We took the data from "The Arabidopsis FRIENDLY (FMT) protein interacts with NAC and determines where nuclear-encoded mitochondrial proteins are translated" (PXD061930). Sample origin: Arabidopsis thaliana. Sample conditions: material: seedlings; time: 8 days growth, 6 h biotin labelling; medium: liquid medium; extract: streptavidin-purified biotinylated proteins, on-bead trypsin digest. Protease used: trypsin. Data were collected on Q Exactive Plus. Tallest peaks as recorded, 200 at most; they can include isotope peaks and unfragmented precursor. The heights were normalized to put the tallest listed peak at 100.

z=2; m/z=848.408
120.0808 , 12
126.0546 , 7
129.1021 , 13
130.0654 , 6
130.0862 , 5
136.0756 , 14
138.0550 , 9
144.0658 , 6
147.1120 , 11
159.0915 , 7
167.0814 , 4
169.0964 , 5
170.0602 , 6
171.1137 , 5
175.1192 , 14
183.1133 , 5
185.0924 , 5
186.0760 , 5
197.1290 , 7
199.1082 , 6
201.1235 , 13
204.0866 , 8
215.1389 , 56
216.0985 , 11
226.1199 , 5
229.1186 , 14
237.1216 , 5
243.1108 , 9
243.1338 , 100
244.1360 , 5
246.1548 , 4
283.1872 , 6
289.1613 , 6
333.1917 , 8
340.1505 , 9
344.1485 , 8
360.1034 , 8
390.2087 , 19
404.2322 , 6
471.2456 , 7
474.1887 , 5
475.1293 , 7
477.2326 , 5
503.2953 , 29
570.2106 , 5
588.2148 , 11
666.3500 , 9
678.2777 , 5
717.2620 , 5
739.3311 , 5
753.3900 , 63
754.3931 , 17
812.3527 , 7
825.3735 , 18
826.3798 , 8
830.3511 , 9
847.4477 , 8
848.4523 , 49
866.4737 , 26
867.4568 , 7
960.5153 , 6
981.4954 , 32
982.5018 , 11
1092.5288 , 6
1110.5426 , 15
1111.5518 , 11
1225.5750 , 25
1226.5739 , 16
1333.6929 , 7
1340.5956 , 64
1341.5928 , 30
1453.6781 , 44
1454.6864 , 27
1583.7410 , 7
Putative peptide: IEIDDEDISYLTNR
Confidence in the match: 99%
Mods: none
Theoretical neutral mass: 1694.7999 Da
Share of listed intensity explained: 67%
Backbone bonds with an ion: 12 of 13
Neutral mass: 1694.801 Da
Peptide ends: one end was not made by the enzyme
Residues whose order the peaks leave open: I1-E2
Identified fragments: 243.1338 -> b2, 1340.5956 -> y11, 753.3900 -> y6, 215.1389 -> a2, 1453.6781 -> y12, 981.4954 -> y8, 1341.5928 -> y11 isotope, 503.2953 -> y4, 1454.6864 -> y12 isotope, 866.4737 -> y7, 1225.5750 -> y10, 390.2087 -> y3, 754.3931 -> y6 isotope, 1226.5739 -> y10 isotope, 1110.5426 -> y9, 136.0756 -> immonium Y, 175.1192 -> y1, 229.1186 -> internal ID, 201.1235 -> internal IS, 1111.5518 -> y9 isotope, 982.5018 -> y8 isotope, 216.0985 -> internal TN, 830.3511 -> b7, 666.3500 -> y5, 360.1034 -> internal DDE, 475.1293 -> internal DDED, 471.2456 -> b4, 1092.5288 -> y9-H2O, 289.1613 -> y2, 183.1133 -> internal IS-H2O, 244.1360 -> b2 isotope